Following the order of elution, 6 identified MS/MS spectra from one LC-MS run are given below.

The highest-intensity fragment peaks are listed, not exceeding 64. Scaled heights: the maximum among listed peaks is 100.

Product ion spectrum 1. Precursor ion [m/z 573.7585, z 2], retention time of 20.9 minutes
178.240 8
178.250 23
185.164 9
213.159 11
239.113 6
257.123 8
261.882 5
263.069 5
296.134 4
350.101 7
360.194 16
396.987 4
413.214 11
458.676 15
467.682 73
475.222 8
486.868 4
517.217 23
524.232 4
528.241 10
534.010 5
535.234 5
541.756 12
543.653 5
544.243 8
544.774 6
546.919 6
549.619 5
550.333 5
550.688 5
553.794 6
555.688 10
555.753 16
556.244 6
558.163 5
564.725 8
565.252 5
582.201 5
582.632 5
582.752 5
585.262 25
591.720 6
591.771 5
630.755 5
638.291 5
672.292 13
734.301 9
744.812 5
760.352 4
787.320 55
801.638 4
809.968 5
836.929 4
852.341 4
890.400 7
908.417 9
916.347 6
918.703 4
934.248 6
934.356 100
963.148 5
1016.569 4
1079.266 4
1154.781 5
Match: IVM[+15.9949]DSGDGVTH
Certainty: secure, 99%
Marked peaks: {"y2": 257.12, "y4": 413.21, "y5": 528.24, "y6": 585.26, "y7": 672.29, "y8": 787.32, "y9": 934.36, "y9++": 467.68, "y10++": 517.22, "b2": 213.16, "b3": 360.19, "b4": 475.22, "b7": 734.30, "b9": 890.40, "y2-H2O": 239.11, "y9-H2O": 916.35, "y9-H2O++": 458.68, "b5-H2O": 544.24, "a2": 185.16, "prec-CH4SO++": 541.76, "internal-M[+15.9949]D": 263.07, "internal-M[+15.9949]DS": 350.10}

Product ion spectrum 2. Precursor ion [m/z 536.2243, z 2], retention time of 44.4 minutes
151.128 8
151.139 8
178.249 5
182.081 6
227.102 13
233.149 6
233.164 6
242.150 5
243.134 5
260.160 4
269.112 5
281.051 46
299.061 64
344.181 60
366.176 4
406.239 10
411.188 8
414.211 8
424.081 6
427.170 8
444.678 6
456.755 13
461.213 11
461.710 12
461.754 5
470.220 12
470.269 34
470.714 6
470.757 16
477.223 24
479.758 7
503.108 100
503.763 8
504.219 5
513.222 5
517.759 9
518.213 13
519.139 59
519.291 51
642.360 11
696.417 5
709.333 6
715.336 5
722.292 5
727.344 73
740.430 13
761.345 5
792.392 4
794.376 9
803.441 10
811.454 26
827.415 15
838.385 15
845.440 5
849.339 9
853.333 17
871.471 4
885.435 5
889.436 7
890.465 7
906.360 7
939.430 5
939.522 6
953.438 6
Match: FAMM[+15.9949]HGGTGF
Certainty: probable, 85%
Other possibilities: FAM[+15.9949]MHGGTGF (outside chance, 5%)
Positional isomers that this scan does not fully resolve.
Marked peaks (top candidate): {"y7": 722.29, "y8": 853.33, "y8++": 427.17, "b8": 849.34, "b9": 906.36, "b9-H2O++": 444.68}

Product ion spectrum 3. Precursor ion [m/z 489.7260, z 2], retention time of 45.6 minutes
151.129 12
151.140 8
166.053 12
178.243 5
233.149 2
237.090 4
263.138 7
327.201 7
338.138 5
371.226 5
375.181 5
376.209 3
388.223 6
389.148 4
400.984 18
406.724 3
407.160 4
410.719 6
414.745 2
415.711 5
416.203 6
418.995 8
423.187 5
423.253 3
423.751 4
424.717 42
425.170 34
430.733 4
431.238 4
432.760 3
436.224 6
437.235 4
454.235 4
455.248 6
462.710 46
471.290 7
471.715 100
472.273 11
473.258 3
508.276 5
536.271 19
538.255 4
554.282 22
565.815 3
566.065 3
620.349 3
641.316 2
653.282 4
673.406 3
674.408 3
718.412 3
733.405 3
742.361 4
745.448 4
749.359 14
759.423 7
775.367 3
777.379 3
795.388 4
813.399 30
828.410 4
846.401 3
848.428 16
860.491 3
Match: EPVDISTAM[+15.9949]
Certainty: secure, 99%
Marked peaks: {"y1": 166.05, "y2": 237.09, "y3": 338.14, "y4": 425.17, "y5": 538.26, "y6": 653.28, "b5": 554.28, "b6": 641.32, "b7": 742.36, "b8": 813.40, "y4-H2O": 407.16, "b4-H2O": 423.19, "b5-H2O": 536.27, "b8-H2O": 795.39}

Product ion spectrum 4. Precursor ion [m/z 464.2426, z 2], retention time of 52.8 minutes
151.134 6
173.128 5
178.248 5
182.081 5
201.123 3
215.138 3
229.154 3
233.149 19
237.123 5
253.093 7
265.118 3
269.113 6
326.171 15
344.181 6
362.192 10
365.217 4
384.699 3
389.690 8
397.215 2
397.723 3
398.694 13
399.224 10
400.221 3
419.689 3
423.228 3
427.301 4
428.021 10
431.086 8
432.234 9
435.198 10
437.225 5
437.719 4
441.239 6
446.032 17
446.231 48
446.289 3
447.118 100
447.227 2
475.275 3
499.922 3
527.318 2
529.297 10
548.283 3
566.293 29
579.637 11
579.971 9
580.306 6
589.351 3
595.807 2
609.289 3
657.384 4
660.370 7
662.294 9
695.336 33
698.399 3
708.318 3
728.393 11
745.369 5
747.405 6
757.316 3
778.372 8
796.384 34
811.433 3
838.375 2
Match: DHSIIETL
Certainty: secure, 99%
Marked peaks: {"y2": 233.15, "y3": 362.19, "y4": 475.28, "b2": 253.09, "b5": 566.29, "b6": 695.34, "b7": 796.38, "b7++": 398.69, "y2-H2O": 215.14, "y3-H2O": 344.18, "y6-H2O": 657.38, "y7-H2O++": 397.72, "b4-H2O": 435.20, "b5-H2O": 548.28, "b7-H2O": 778.37, "b7-H2O++": 389.69}

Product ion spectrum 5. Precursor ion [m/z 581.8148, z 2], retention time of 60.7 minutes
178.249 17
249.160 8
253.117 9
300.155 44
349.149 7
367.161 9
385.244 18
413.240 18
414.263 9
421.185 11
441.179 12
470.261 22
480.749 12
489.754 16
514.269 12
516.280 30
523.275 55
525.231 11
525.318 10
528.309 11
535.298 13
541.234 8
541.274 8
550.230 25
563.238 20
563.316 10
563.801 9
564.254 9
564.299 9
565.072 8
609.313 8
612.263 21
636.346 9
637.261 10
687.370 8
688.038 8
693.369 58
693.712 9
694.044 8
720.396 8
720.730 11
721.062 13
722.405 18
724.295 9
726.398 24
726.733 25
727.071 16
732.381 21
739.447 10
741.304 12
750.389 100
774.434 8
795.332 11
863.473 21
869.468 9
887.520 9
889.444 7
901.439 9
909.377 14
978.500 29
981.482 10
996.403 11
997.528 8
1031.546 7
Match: ALDLGGTNFRV
Certainty: secure, 99%
Marked peaks: {"y4": 535.30, "y5": 636.35, "y6": 693.37, "y7": 750.39, "y8": 863.47, "y9": 978.50, "y9++": 489.75, "b3": 300.16, "b4": 413.24, "b5": 470.26, "b9": 889.44, "b10++": 523.28, "y7-H2O": 732.38, "y9-H2O++": 480.75, "b10-H2O++": 514.27, "a4": 385.24}

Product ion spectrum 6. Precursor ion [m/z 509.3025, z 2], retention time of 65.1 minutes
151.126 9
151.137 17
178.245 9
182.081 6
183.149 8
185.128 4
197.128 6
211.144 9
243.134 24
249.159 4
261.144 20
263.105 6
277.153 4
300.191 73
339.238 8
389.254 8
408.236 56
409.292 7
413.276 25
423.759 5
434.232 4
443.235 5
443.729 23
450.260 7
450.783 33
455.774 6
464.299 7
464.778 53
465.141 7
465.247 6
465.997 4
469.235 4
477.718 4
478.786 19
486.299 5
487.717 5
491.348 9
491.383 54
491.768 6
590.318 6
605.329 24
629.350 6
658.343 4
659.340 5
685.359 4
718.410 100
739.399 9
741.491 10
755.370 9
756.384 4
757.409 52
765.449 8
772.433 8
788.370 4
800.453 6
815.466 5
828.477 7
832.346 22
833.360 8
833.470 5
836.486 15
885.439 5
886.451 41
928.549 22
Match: KLFSELPLA
Certainty: secure, 99%
Marked peaks: {"y3": 300.19, "y4": 413.28, "y6": 629.35, "b3": 389.25, "b5": 605.33, "b6": 718.41, "b7": 815.47, "b7++": 408.24, "b8": 928.55, "b8++": 464.78, "y2-H2O": 185.13, "b8-H2O++": 455.77}

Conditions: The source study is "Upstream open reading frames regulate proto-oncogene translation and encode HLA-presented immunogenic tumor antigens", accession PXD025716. The sample material stems from Homo sapiens. Sample details: material: CD34-enriched hematopoietic progenitor cells from mobilized blood; clinical group: benign (no hematological malignancy); extract: HLA class I peptides (W6/32 immunoaffinity); method: nano-LC-MS/MS, Orbitrap Fusion Lumos, CID, positive. The peptides were measured without protease digestion. Acquired with CID fragmentation.